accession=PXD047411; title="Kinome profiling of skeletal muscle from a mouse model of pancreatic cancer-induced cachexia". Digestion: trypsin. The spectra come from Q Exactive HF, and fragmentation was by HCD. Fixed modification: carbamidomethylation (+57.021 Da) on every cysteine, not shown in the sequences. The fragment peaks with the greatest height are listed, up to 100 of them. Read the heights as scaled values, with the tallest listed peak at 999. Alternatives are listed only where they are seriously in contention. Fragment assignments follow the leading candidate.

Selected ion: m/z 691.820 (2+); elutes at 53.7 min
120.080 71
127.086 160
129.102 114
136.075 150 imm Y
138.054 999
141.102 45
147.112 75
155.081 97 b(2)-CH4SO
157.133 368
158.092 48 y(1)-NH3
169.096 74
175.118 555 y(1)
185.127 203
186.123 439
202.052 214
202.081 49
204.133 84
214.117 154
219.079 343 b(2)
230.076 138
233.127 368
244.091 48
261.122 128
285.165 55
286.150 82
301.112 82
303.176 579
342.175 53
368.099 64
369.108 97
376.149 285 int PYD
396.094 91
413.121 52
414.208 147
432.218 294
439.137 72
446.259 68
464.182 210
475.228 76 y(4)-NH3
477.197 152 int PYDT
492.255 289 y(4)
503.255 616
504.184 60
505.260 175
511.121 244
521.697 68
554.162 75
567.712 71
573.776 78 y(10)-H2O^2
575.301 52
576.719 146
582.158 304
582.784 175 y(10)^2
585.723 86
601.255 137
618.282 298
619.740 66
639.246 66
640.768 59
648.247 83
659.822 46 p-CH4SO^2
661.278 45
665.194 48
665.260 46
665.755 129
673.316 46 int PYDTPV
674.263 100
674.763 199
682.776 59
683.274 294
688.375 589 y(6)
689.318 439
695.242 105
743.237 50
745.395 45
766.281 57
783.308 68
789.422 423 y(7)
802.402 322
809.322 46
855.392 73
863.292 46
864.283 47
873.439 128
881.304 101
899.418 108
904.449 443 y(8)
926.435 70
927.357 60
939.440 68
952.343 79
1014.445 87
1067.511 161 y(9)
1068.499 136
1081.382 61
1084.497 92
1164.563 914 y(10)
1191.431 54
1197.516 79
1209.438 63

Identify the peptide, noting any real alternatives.
AM[Oxidation]PYDTPVPGYR [confident, 99%]

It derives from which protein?
Glycogen phosphorylase, muscle form (Pygm, Q9WUB3), residues 224 to 235 (shared; other genes: 1).

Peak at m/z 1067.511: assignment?
The m/z 1067.511 peak is y(9), meaning the last 9 residues (YDTPVPGYR), charge 1+.

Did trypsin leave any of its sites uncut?
No missed sites.